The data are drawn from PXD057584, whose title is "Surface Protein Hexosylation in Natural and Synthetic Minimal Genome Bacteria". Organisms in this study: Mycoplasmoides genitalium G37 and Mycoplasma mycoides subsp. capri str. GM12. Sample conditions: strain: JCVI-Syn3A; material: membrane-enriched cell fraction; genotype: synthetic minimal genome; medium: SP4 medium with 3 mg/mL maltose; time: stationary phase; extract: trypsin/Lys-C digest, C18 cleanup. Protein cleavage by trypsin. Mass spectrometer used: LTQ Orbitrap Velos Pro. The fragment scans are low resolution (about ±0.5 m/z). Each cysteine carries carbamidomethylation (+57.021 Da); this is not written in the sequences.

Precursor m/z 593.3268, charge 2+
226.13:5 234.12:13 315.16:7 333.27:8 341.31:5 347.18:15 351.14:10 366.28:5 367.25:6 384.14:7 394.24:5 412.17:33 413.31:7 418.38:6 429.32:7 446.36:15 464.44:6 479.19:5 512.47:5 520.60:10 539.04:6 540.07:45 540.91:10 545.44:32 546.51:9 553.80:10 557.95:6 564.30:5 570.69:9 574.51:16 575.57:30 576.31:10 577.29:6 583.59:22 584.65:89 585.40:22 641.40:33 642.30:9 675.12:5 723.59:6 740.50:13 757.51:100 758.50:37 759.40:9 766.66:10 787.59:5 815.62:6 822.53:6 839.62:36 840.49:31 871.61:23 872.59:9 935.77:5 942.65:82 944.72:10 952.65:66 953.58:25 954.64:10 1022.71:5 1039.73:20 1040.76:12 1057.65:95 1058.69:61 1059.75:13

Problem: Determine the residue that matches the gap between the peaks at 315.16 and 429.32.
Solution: The step is 114.16; asparagine (N) has residue mass 114.04 and matches it.

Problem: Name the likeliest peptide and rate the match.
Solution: KDANPDVVLSK
ID confidence: near certain

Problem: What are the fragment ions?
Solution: [(234.12, "y2"), (446.36, "y4"), (545.44, "y5"), (757.51, "y7"), (871.61, "y8"), (942.65, "y9"), (1057.65, "y10"), (315.16, "b3"), (429.32, "b4"), (641.40, "b6"), (740.50, "b7"), (839.62, "b8"), (952.65, "b9"), (1039.73, "b10"), (226.13, "b2-H2O"), (822.53, "b8-NH3"), (1022.71, "b10-NH3"), (520.60, "b10^2 or y10-H2O^2"), (584.65, "prec-H2O^2"), (546.51, "y5 M+1"), (642.30, "b6 M+1"), (758.50, "y7 M+1"), (872.59, "y8 M+1"), (953.58, "b9 M+1"), (1040.76, "b10 M+1"), (1058.69, "y10 M+1")]

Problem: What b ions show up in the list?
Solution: b3, b4, b6, b7, b8, b9 and b10.

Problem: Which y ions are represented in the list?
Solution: y2, y4, y5, y7, y8, y9 and y10.